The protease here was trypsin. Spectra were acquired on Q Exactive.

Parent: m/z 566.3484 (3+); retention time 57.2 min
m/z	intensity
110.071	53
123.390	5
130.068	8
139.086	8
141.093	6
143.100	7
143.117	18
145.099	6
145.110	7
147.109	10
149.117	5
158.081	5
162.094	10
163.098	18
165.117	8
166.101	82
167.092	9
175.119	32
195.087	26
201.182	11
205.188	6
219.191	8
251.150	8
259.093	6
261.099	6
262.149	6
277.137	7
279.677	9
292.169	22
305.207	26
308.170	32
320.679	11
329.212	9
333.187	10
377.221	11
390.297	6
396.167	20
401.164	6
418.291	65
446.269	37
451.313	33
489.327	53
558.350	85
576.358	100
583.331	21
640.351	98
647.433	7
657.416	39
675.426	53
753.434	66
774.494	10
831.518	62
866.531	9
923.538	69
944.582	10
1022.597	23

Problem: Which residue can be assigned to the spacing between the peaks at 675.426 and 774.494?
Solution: Difference 99.068, in line with valine (V) (residue mass 99.068).

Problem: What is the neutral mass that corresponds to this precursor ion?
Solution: 1696.023 Da, the result of (m/z minus 1.00728) times 3.

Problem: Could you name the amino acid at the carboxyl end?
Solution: Arginine (R)

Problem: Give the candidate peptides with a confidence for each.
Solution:
1. [iTRAQ8plex]-IASVVGILGHLASR	very high, 99%

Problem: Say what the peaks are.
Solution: 110.071 = Imm-H, 167.092 = int(GH-CO), 175.119 = y1, 195.087 = int(GH), 251.150 = int(HL), 262.149 = y2, 292.169 = y5(2+), 308.170 = int(LGH), 320.679 = y6(2+), 333.187 = y3, 377.221 = y7(2+), 390.297 = a1, 418.291 = b1, 446.269 = y4, 489.327 = b2, 558.350 = b3-H2O, 576.358 = b3, 583.331 = y5, 640.351 = y6, 647.433 = a4, 657.416 = b4-H2O, 675.426 = b4, 753.434 = y7, 774.494 = b5, 831.518 = b6, 866.531 = y8, 923.538 = y9, 1022.597 = y10

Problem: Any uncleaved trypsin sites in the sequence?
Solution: No missed cleavages.

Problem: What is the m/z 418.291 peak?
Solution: m/z 418.291 is due to b1, that is, the first residue (I), charge 1+.

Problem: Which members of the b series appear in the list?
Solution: b1, b2, b3, b4, b5 and b6.

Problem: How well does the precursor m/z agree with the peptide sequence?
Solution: The calculated value is m/z 566.3507, and the resulting error is -4.0 ppm.